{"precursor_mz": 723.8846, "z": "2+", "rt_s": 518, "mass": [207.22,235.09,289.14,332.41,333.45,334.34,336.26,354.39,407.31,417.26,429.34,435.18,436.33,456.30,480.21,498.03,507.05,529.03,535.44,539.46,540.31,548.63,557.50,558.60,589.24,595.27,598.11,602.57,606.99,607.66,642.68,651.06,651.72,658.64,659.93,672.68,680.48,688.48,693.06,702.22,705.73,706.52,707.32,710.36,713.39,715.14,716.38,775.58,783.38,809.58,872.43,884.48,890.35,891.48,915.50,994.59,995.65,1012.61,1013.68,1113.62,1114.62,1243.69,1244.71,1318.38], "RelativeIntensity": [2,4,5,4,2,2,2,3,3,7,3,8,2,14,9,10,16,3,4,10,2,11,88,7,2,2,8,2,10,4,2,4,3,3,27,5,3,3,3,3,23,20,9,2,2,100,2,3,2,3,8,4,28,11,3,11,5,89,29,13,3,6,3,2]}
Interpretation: YAVTPGGEDPKKGK
Confidence: 0.99
Modified residues: none
Precursor error: +2.2 ppm
Observed mass: 1445.755 Da
Order taken from the database: Y1-A2, G7-E8, P10-K11, G13-K14
Peak annotations: 715.14 = precursor-H2O++, 1012.61 = y10, 557.50 = y5, 1013.68 = y10 iso1, 890.35 = b9, 507.05 = y10++, 1113.62 = y11, 994.59 = y10-H2O, 891.48 = b9 iso1, 539.46 = y5-H2O, 606.99 = y12++, 498.03 = y10-H2O++, 872.43 = b9-H2O, 598.11 = y12-H2O++, 435.18 = b4, 417.26 = b4-H2O, 558.60 = y5 iso1, 1243.69 = b12, 332.41 = y3, 235.09 = b2, 1114.62 = y11 iso1, 775.58 = b8, 915.50 = y9, 1244.71 = b12 iso1, 407.31 = a4, 436.33 = b4 iso1, 207.22 = a2, 334.34 = b3, 589.24 = b6, 783.38 = y7-H2O

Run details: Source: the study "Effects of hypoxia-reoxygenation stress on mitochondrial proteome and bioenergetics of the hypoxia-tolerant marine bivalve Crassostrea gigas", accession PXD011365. Species of origin: Magallana gigas. Conditions of this sample: material: gill mitochondria. Protease: trypsin. Method used for fragmentation: CID. MS2 resolution: low (0.5 m/z tolerance).